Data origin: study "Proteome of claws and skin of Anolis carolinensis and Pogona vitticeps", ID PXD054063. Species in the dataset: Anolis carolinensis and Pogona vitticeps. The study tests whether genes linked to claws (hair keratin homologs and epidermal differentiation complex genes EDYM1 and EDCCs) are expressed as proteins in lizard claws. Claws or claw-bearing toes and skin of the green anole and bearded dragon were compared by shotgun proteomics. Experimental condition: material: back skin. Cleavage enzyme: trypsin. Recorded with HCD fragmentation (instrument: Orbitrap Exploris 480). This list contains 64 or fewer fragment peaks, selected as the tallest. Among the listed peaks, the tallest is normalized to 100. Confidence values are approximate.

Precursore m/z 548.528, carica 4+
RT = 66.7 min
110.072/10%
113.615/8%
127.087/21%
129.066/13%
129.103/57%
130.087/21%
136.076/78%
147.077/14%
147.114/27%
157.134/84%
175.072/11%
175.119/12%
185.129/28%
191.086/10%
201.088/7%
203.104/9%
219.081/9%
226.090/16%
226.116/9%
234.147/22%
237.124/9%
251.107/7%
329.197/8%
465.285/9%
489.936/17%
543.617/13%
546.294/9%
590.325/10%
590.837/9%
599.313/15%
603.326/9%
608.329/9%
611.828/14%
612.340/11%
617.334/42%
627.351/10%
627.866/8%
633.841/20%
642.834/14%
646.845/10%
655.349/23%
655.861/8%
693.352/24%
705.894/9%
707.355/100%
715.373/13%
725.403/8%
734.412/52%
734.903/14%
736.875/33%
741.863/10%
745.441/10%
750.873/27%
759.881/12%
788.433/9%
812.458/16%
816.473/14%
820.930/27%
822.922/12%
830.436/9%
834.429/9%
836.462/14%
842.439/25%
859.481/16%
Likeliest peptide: ALSSMGATYSSYLAK[+43.0058]ADQKR (prob. 45%)
Neutral mass: 2190.083 Da
Fragment assignments: {"GA internal": 129.066, "Imm-Y": 136.076, "SS-28 internal": 147.077, "a2": 157.134, "SS internal": 175.072, "y1": 175.119, "b2": 185.129, "SM-28 internal": 191.086, "SM internal": 219.081, "y4": 546.294, "y10-17^2+": 603.326, "y10^2+": 611.828, "y5": 617.334, "y11-17^2+": 646.845, "y11^2+": 655.349, "y19^3+": 707.355, "y12^2+": 736.875, "y6": 788.433, "y14^2+": 822.922, "y7-17": 842.439, "y7": 859.481}